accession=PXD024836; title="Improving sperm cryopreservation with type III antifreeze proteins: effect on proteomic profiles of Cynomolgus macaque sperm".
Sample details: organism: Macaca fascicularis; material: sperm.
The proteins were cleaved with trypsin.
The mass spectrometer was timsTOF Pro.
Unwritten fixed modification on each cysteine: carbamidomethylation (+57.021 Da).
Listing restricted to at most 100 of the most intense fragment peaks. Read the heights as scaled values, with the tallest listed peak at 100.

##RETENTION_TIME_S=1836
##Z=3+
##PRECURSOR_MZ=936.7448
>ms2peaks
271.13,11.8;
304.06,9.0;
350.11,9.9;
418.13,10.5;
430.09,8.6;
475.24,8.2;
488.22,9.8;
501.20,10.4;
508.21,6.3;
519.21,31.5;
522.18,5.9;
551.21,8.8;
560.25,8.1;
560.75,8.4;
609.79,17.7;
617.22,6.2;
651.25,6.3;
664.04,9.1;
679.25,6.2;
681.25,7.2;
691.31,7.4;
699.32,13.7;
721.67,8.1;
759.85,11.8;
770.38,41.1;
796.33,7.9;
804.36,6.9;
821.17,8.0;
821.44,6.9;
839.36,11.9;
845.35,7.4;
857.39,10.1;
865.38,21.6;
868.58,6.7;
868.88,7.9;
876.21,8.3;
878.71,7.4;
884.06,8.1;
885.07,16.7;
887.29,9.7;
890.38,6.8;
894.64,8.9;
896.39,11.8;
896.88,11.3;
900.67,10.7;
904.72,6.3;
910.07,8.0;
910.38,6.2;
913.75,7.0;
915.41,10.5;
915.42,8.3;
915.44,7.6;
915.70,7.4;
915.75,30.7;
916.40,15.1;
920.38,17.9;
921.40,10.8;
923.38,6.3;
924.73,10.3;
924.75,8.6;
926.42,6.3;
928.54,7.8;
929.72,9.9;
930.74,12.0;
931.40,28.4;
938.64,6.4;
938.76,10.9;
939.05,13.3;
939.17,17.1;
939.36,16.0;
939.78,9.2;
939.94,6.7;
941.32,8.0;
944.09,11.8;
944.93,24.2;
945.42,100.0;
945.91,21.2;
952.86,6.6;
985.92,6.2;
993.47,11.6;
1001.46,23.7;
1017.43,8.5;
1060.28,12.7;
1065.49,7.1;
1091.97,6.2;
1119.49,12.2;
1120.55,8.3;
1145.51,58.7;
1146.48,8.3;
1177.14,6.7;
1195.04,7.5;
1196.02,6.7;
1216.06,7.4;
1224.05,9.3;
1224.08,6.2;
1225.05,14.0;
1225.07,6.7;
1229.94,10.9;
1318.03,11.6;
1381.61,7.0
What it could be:
#1 ASGM(+15.99)GVCQLPGESHYVSFDGSNHSIR - 0.90
Precursor error: -9.5 ppm
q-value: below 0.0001
Fragment ions: b6-H2O 501.20 | internal-PGESH 508.21 | b6 519.21 | y10^2+ 560.25 | y10^2+ isotope 560.75 | y11^2+ 609.79 | a7 651.25 | b7 679.25 | y13^2+ 759.85 | y7 770.38 | b16^2+ 845.35 | y16^2+ 896.39 | prec-CH4SO^3+ 915.41 | b9 920.38 | prec-H2O^3+ 930.74 | y17^2+ 944.93 | y18^2+ 1001.46 | b10 1017.43 | y19^2+ 1065.49 | y10 1119.49 | y20^2+ 1145.51 | y21^2+ 1195.04 | y12 1381.61